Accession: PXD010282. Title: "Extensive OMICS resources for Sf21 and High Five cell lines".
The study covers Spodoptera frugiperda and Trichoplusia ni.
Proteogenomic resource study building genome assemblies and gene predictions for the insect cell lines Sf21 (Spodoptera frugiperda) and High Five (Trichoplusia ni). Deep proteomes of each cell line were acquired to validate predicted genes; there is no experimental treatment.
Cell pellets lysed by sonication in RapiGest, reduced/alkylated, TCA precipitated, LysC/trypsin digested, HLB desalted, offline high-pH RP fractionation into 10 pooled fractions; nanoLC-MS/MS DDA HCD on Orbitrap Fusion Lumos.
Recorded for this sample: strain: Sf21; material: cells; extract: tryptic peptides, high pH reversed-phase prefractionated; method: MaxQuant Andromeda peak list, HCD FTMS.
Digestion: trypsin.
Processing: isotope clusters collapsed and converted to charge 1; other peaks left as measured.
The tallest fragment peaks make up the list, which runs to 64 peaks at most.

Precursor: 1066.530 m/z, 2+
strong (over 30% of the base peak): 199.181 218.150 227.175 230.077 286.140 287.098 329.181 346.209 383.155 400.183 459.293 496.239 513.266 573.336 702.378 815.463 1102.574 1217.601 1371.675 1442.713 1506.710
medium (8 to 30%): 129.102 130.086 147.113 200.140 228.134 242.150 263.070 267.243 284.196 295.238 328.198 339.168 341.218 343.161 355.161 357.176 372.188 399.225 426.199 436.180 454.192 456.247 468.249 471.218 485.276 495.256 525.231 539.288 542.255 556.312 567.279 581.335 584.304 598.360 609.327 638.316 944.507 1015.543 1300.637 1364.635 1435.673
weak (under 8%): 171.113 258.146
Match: IINDGLAAM[Oxidation]DSAELENLQAK - 0.99
Matched intensity: 79%
Bond coverage: 18 of 19
Residues whose order the peaks leave open: none
Annotation: 199.18 [a2], 400.18 [internal INDG], 287.10 [internal NDG], 230.08 [internal ND], 573.34 [y5], 227.18 [b2], 218.15 [y2], 346.21 [y3], 513.27 [b5], 1371.68 [y13-CH4SO], 1442.71 [y14-CH4SO], 702.38 [y6], 286.14 [internal DGL], 815.46 [y7], 496.24 [b5-NH3], 329.18 [y3-NH3], 1102.57 [y10], 1217.60 [y11], 459.29 [y4], 1506.71 [y14], 357.18 [internal LEN], 1435.67 [y13], 1300.64 [y12-CH4SO], 328.20 [y3-H2O], 944.51 [y8], 242.15 [internal LQ], 343.16 [internal IND], 1364.64 [y12], 228.13 [internal IN], 147.11 [y1], 1015.54 [y9], 485.28 [a5], 129.10 [y1-H2O], 341.22 [b3], 556.31 [y5-NH3], 495.26 [b5-H2O], 339.17 [internal LEN-H2O], 200.14 [y2-H2O], 456.25 [b4], 130.09 [y1-NH3], 263.07 [internal M[Oxidation]D], 171.11 [internal GL]